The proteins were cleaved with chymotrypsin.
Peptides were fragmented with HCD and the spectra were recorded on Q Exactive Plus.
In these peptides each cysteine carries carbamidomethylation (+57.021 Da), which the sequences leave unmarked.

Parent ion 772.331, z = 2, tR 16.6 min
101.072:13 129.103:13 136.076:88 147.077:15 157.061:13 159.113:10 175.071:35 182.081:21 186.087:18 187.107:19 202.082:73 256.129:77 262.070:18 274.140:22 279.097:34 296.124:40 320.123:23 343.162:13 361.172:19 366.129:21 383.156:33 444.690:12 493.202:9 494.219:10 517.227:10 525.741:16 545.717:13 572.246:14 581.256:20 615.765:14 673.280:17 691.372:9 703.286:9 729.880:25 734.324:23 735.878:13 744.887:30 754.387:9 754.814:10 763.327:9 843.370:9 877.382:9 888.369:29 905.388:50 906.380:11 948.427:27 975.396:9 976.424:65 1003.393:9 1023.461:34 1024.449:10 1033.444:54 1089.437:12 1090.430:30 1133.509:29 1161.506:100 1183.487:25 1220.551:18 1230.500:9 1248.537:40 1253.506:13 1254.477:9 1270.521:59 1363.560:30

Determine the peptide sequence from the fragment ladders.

The 2+ precursor ion, m/z 772.331, has neutral mass 1542.647 Da.

Reading from the C-terminal end, the y series starts at water plus a proton (19.018):
y1 182.081: +163.063 = Y
y2 296.124: +114.043 = N
y3 383.156: +87.032 = S
y ion 1023.461: +640.305 = a gap of unknown composition
y ion 1183.487: +160.026 = C(+57.02)
y ion 1270.521: +87.034 = S
Taking the last y ion from MH+ leaves 273.13 = a gap (could be C(+57.02) + L/I, in either order)

b ions, from the N-terminus, starting at a proton (1.007):
b2 175.071: +174.064 = a gap consistent with S + S
b3 274.140: +99.069 = V
b4 361.172: +87.032 = S
b ion 734.324: +373.152 = a gap of unknown composition
b ion 905.388: +171.064 = a gap (could be G + N, in either order)
b ion 976.424: +71.036 = A
b ion 1033.444: +57.020 = G
b ion 1161.506: +128.062 = Q
b ion 1248.537: +87.031 = S
Beyond the last b ion, up to the whole peptide (MH+, less water): 277.11 = a gap (could be N + Y, in either order)

b 734.324 plus y 1023.461 differs from the neutral mass plus two protons by 213.12 = a gap (could be G + R, or N + V, in either order)

The steps fix {174.064}VSC{213.12}{171.064}AGQSNY, where a mass stands for residues that they leave open.

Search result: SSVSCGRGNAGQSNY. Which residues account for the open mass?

- SS: calculated 174.064, observed 174.064
- GR: calculated 213.123, observed 213.12
- GN: calculated 171.064, observed 171.064
The peptide's calculated mass is 1542.648 Da.

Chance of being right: 0.99
Ions assigned: y1 +Y at 182.081, y2 +N at 296.124, y3 +S at 383.156, y10 at 1023.461, y11 +C at 1183.487, y12 +S at 1270.521, b2 +SS at 175.071, b3 +V at 274.140, b4 +S at 361.172, b7 +CGR at 734.324, b9 +GN at 905.388, b10 +A at 976.424, b11 +G at 1033.444, b11++ at 517.227, b12 +Q at 1161.506, b12++ at 581.256, b13 +S at 1248.537, y2-NH3 at 279.097, y3-NH3 at 366.129, y4-H2O at 493.202, y9-H2O at 948.427, y12-NH3 at 1253.506, b2-H2O at 157.061, b3-H2O at 256.129, b4-H2O at 343.162, b9-NH3 at 888.369, b9-NH3++ at 444.690, b12-H2O++ at 572.246, b13-H2O++ at 615.765, b14-NH3++ at 673.280, a2 at 147.077, a12 at 1133.509, a13 at 1220.551, prec-H2O++ at 763.327, internal SV-CO at 159.113, internal NA at 186.087, internal SV at 187.107, internal SN at 202.082, imm(Q) at 101.072, imm(Y) at 136.076